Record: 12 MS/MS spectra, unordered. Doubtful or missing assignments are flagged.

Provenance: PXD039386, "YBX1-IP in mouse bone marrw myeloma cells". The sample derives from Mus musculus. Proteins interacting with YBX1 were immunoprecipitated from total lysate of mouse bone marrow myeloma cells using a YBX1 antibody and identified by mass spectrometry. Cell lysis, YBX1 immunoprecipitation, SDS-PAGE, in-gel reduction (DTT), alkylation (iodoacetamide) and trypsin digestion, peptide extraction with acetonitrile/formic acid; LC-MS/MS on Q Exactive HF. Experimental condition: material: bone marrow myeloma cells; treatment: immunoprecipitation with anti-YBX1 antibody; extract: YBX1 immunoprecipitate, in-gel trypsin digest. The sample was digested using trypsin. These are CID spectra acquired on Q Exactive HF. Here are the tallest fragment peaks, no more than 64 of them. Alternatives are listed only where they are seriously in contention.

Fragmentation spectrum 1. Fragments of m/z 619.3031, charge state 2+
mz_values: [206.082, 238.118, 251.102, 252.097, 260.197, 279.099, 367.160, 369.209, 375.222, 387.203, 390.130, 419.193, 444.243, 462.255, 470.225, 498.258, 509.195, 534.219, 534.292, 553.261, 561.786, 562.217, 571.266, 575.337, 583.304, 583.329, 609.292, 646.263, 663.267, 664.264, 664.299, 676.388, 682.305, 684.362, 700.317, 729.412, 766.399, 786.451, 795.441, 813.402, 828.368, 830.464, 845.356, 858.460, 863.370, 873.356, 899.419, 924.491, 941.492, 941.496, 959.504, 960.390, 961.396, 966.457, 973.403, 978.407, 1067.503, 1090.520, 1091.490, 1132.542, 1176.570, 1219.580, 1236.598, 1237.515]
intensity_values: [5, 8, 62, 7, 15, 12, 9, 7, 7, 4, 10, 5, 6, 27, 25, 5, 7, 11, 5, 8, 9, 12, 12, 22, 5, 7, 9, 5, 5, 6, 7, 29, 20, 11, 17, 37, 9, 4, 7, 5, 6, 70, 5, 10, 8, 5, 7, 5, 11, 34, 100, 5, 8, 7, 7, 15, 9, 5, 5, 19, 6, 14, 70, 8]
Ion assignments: y2 at 260.197, y3 at 375.222, y4 at 462.255, y5 at 575.337, y7 at 729.412, y8 at 830.464, y9 at 959.504, y10^2+ at 561.786, b2 at 279.099, b4 at 509.195, b6 at 663.267, b8 at 863.370, b9 at 978.407, b10 at 1091.490, y4-18 at 444.243, y9-18 at 941.492, b3-18 at 390.130, b5-18 at 562.217, b8-18 at 845.356, b9-18 at 960.390, a2 at 251.102
Peptide matches:
1. DYETAT(-h2o)LSDIK, probability 35%
2. DYET(-h2o)ATLSDIK, probability 15%
3. anything else, probability 50%
The fragments leave the site open.

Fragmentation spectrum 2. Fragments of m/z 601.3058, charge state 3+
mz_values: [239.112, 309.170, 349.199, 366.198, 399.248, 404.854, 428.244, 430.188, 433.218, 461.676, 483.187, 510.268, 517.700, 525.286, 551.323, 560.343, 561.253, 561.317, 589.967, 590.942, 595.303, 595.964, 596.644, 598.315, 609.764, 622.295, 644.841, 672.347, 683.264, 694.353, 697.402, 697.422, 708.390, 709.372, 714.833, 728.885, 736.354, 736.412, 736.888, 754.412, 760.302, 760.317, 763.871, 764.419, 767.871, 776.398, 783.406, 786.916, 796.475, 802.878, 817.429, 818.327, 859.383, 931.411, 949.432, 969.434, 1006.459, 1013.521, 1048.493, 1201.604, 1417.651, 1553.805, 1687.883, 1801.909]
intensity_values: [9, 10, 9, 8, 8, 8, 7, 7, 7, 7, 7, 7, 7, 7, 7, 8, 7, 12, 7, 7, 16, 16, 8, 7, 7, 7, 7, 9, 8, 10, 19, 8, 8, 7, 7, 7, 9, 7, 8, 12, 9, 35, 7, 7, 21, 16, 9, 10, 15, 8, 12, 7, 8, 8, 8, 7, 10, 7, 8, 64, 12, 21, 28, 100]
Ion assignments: y5 at 560.343, y6 at 697.402, y6^2+ at 349.199, y7 at 796.475, y11^2+ at 672.347, y12^2+ at 736.412, y13^2+ at 786.916, y14 at 1687.883, b6 at 760.317, b7 at 859.383, b7^2+ at 430.188, b8 at 1006.459, b12^2+ at 736.354, parent-18^3+ at 595.303, parent at 1801.909
Peptide matches:
1. NDTKE(cam)DVFVHQTAIK, probability 30%
2. NDTKED(cam)VFVHQTAIK, probability 25%
3. NDTK(cam)EDVFVHQTAIK, probability 15%
4. anything else, probability 30%
The fragments leave the site open.

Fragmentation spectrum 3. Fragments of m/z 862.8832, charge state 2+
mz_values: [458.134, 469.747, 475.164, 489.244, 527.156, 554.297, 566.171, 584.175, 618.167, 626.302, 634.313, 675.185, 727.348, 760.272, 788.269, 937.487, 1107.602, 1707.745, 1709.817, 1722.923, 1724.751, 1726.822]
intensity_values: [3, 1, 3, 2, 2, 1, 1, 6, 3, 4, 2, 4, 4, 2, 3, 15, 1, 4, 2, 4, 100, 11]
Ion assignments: y4 at 489.244, y5 at 626.302, y6 at 727.348, y8 at 937.487, y10 at 1107.602, y10^2+ at 554.297, y11^2+ at 634.313, b4 at 458.134, b5 at 618.167, b6 at 675.185, b7 at 788.269, a7 at 760.272, parent at 1724.751
Peptide matches:
1. C(cam)Q(-nh3)EGC(cam)GLPLTHGEQR, probability 70%
2. anything else, probability 30%

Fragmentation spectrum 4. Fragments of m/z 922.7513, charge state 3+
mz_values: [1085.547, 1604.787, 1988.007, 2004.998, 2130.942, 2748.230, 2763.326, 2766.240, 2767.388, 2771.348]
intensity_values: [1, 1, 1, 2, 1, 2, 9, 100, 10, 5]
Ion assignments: parent at 2766.240
Peptide matches:
1. PFDFQGHSGPPFANVEEHSFSYGGR, probability 55%
2. anything else, probability 45%

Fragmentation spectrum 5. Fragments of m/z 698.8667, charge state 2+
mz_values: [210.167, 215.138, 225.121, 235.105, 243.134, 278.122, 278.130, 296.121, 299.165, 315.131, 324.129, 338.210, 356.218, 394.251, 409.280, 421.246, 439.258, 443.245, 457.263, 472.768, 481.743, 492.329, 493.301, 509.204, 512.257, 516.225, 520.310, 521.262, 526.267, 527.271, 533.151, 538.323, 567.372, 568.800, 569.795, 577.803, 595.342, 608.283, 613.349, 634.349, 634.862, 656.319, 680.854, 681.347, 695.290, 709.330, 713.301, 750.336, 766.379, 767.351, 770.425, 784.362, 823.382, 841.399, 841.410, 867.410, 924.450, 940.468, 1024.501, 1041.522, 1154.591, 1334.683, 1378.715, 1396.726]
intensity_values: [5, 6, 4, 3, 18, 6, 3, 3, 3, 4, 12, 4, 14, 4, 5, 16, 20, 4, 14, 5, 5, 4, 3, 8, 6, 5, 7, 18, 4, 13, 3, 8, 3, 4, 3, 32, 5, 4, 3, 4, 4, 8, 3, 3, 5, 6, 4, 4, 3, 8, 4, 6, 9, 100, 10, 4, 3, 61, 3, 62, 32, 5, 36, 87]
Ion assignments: y3 at 527.271, y4 at 656.319, y5 at 784.362, y6 at 841.399, y7 at 940.468, y8 at 1041.522, y8^2+ at 521.262, y9 at 1154.591, y9^2+ at 577.803, y10^2+ at 634.349, b2 at 243.134, b3 at 356.218, b4 at 457.263, b6 at 613.349, y5-17 at 767.351, y6-18 at 823.382, y8-17 at 1024.501, y8-18^2+ at 512.257, y9-18^2+ at 568.800, b2-18 at 225.121, b3-18 at 338.210, b4-18 at 439.258, b5-18 at 538.323, b6-18 at 595.342, a2 at 215.138, parent at 1396.726, int GQE at 315.131, int EH(cam) at 324.129
Peptide matches:
1. ELLTVGQEH(cam)WK, probability 70%
2. anything else, probability 30%

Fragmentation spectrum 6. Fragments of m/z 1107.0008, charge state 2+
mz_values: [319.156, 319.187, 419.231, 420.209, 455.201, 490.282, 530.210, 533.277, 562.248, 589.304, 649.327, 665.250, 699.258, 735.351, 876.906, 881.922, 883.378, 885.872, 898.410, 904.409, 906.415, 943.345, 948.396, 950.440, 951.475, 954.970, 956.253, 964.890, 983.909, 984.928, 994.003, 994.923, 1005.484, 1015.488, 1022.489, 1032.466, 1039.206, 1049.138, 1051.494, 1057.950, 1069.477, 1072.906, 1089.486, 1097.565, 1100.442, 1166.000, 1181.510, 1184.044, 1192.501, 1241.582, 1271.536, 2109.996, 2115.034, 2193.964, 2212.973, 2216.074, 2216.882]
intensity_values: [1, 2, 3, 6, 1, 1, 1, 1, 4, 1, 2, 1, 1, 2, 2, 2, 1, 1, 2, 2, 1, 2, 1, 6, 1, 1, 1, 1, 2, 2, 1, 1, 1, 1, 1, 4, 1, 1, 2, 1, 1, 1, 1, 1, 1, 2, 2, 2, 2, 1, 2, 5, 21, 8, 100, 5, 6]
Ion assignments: y3 at 319.156, y4 at 420.209, y7 at 735.351, y9 at 950.440, y11 at 1181.510, y17^2+ at 948.396, y18^2+ at 983.909, b5 at 562.248, b8 at 904.409, b9 at 1032.466, b10 at 1192.501, parent at 2212.973
Peptide matches:
1. VFAEDQDVQC(cam)ASQSEVTN(deam)GK, probability 80%
2. anything else, probability 20%

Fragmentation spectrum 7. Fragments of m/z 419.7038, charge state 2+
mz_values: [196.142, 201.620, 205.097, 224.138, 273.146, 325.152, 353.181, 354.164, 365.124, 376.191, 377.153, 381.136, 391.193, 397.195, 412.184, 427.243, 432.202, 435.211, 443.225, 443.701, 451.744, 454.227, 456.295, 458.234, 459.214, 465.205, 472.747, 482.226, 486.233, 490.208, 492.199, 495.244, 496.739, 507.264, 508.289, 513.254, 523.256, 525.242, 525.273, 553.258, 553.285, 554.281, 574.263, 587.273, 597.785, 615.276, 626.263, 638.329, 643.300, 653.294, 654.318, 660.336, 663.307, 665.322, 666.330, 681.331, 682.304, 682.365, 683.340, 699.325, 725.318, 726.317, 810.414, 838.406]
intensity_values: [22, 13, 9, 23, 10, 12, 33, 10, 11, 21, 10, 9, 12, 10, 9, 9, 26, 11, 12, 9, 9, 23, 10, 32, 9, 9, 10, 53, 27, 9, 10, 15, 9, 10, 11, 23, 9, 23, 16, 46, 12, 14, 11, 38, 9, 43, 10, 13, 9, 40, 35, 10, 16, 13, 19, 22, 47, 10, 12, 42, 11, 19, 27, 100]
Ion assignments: no ion series assigned
Peptide matches: not identified

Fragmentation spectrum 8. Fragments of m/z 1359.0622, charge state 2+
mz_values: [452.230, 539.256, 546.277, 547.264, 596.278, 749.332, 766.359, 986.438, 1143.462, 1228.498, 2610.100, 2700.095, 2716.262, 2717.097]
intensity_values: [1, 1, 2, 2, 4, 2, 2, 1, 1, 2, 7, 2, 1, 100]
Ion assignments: y4 at 452.230, y5 at 539.256, y6 at 596.278, y24^2+ at 1228.498, b5 at 546.277, b7 at 766.359, b9 at 986.438, b7-17 at 749.332, parent at 2717.097
Peptide matches:
1. (cam)-GFGNLGYGYGC(cam)GC(cam)GFGGYGYGSGYGR, probability 30%
2. anything else, probability 70%

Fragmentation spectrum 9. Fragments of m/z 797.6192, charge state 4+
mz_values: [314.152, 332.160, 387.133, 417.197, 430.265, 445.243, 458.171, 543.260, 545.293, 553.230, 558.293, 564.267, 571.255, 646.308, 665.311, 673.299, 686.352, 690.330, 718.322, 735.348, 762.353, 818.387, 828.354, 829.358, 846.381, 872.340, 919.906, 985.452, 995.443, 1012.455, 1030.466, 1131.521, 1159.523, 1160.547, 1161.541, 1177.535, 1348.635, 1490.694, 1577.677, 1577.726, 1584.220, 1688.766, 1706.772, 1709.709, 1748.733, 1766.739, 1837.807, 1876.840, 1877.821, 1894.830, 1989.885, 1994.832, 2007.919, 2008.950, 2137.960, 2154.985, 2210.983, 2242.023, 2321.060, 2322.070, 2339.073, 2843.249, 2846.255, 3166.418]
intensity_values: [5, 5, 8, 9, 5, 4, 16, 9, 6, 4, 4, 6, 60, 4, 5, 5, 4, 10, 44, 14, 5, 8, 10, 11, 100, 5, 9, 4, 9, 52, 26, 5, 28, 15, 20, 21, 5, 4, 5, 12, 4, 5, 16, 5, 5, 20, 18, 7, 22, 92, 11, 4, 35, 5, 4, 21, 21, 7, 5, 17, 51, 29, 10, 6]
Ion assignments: no ion series assigned
Peptide matches: none found

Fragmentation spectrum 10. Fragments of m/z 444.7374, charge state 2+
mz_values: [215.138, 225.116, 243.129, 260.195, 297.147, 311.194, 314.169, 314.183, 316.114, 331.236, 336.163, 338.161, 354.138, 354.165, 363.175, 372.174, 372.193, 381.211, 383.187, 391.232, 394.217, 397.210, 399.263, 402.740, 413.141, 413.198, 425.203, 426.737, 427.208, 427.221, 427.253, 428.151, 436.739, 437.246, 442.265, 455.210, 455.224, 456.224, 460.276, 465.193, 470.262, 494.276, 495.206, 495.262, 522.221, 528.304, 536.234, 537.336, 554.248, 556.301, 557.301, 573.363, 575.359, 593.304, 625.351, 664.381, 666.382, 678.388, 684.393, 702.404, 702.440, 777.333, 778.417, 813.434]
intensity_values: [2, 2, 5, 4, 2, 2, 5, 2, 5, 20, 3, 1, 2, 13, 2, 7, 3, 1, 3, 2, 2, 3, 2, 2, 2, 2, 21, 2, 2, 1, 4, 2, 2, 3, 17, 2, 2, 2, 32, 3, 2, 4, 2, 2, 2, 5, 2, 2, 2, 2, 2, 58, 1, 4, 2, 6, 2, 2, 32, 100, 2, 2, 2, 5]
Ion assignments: y2 at 260.195, y3 at 331.236, y4 at 460.276, y5 at 573.363, y6 at 702.404, b3 at 316.114, y4-18 at 442.265, y6-18 at 684.393, y7-18 at 813.434, int EEL-18 at 354.165, int EEL at 372.174, int LEAL at 427.253
Peptide matches:
1. GEELEALK, probability 99%
Calculated mass: 887.4600 Da; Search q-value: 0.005

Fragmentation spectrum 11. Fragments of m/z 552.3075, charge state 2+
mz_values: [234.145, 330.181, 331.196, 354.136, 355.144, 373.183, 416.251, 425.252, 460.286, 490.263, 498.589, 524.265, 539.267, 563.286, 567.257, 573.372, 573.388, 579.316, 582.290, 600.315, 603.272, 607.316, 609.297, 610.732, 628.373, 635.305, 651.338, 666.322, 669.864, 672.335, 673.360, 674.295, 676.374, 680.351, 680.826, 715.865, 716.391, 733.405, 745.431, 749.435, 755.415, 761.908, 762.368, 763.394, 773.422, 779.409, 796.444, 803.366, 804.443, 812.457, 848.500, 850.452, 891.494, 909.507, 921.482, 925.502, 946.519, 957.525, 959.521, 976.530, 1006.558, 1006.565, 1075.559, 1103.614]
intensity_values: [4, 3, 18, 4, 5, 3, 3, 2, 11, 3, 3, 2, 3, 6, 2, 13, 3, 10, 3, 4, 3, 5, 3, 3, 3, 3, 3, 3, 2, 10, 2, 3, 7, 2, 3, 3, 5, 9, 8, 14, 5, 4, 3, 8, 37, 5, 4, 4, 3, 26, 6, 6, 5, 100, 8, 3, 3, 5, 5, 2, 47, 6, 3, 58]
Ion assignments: y2 at 234.145, y3 at 331.196, y6 at 628.373, y8 at 812.457, y9 at 909.507, y10 at 1006.558, b6 at 563.286, b8 at 773.422, y9-18 at 891.494, b8-18 at 755.415, a8 at 745.431, parent at 1103.614, int PPSSPL at 579.316
Peptide matches:
1. PPPPSSPLPSK, probability 99%
Calculated mass: 1102.6023 Da; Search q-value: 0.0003

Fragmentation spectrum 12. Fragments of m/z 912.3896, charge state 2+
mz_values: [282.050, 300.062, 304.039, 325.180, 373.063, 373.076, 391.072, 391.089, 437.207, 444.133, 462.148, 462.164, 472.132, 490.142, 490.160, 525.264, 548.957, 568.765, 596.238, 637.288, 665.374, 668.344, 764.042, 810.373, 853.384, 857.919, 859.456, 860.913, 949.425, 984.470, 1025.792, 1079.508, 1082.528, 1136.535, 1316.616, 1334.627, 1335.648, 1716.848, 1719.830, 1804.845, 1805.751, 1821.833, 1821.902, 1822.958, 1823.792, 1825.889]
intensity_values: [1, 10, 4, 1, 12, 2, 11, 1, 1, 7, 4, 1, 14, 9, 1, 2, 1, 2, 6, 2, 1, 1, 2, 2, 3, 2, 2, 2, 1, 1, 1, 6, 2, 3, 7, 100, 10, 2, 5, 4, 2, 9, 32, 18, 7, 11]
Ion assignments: y5 at 596.238, y7 at 810.373, y10 at 1079.508, y11 at 1136.535, y11^2+ at 568.765, y13 at 1334.627, b2 at 304.039, b3 at 391.072, b4 at 490.142, y13-18 at 1316.616, b3-18 at 373.063, b4-18 at 472.132, a4 at 462.148, int PTGPAT at 525.264
Peptide matches:
1. C(pyrocam)C(cam)SVPTGPATTIC(cam)SSDK, probability 40%
2. anything else, probability 60%